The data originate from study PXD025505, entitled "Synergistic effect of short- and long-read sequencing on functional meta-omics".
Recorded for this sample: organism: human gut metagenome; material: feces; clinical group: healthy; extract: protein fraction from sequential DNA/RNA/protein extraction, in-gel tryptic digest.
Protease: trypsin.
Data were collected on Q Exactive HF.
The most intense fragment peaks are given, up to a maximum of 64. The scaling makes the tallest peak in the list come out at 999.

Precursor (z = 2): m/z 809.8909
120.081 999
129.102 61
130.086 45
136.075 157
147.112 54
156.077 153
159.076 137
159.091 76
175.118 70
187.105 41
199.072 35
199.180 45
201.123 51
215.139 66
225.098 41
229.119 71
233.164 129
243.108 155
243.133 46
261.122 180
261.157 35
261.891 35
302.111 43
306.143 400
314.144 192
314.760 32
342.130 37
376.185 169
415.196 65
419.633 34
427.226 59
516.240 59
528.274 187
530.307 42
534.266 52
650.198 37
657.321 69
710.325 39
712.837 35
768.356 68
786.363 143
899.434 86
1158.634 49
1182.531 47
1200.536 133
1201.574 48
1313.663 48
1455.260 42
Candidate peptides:
  SAFIDWIEETIASH, 0.99
Calculated monoisotopic mass: 1617.7675 Da | Intensity explained: 77% | Neutral mass: 1617.767 Da | Specificity: one end was not made by the enzyme
Peak identities:
- y1, 156.077
- y2, 243.108
- y3, 314.144
- y4, 427.226
- y5, 528.274
- y6, 657.321
- y7, 786.363
- y8, 899.434
- y10, 1200.536
- y11, 1313.663
- b2, 159.076
- b3, 306.143
- b5, 534.266
- y2-H2O, 225.098
- y7-H2O, 768.356
- y10-H2O, 1182.531
- b5-H2O, 516.240
- internal ID-CO, 201.123
- internal TI, 215.139
- internal ID, 229.119
- internal FI-CO, 233.164
- internal IE, 243.133
- internal FI, 261.157
- internal DW, 302.111
- internal FID, 376.185
- internal IDW, 415.196
- imm F, 120.081
- imm W, 159.091